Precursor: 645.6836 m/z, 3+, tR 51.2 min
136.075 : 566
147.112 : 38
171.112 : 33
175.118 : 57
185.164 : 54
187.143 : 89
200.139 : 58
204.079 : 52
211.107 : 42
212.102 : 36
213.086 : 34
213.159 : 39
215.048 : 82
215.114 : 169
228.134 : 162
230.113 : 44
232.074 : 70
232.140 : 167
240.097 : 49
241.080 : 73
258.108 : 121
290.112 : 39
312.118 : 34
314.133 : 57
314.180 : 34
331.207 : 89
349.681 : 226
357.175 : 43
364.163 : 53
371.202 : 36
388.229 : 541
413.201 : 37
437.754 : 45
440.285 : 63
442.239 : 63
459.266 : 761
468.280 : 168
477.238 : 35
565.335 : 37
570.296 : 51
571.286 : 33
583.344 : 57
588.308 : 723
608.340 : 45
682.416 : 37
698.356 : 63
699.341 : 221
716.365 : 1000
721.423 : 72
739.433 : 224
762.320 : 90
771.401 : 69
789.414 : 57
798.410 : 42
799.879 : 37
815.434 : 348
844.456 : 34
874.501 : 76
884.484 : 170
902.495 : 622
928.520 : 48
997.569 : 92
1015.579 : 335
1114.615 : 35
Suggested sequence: (+57.02)-ISM(+15.99)LAVVGYLVQENGIR (prob. 0.80); none of these (prob. 0.20)
Measured neutral mass: 1934.029 Da
Annotation:
136.075 : 566 = imm. Y
147.112 : 38 = none
171.112 : 33 = b1
175.118 : 57 = y1
185.164 : 54 = internal-LV-28
187.143 : 89 = none
200.139 : 58 = internal-VQ-28
204.079 : 52 = none
211.107 : 42 = none
212.102 : 36 = none
213.086 : 34 = none
213.159 : 39 = internal-LV
215.048 : 82 = none
215.114 : 169 = none
228.134 : 162 = internal-VQ
230.113 : 44 = internal-QE-28
232.074 : 70 = none
232.140 : 167 = none
240.097 : 49 = internal-QE-18
241.080 : 73 = none
258.108 : 121 = internal-QE
290.112 : 39 = none
312.118 : 34 = none
314.133 : 57 = none
314.180 : 34 = none
331.207 : 89 = none
349.681 : 226 = y6-18(2+)
357.175 : 43 = internal-VQE
364.163 : 53 = none
371.202 : 36 = none
388.229 : 541 = none
413.201 : 37 = none
437.754 : 45 = none
440.285 : 63 = none
442.239 : 63 = y4-17
459.266 : 761 = y4
468.280 : 168 = none
477.238 : 35 = none
565.335 : 37 = none
570.296 : 51 = y5-18
571.286 : 33 = b5-18
583.344 : 57 = none
588.308 : 723 = y5
608.340 : 45 = none
682.416 : 37 = none
698.356 : 63 = y6-18
699.341 : 221 = y6-17
716.365 : 1000 = y6
721.423 : 72 = none
739.433 : 224 = none
762.320 : 90 = none
771.401 : 69 = none
789.414 : 57 = none
798.410 : 42 = y7-17
799.879 : 37 = none
815.434 : 348 = y7
844.456 : 34 = b8
874.501 : 76 = none
884.484 : 170 = none
902.495 : 622 = none
928.520 : 48 = y8
997.569 : 92 = none
1015.579 : 335 = none
1114.615 : 35 = none

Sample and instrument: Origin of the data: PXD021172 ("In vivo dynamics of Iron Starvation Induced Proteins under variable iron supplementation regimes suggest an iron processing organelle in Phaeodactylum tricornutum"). Sample source (organism): Phaeodactylum tricornutum. Enzyme: trypsin. Acquisition instrument: Q Exactive Plus.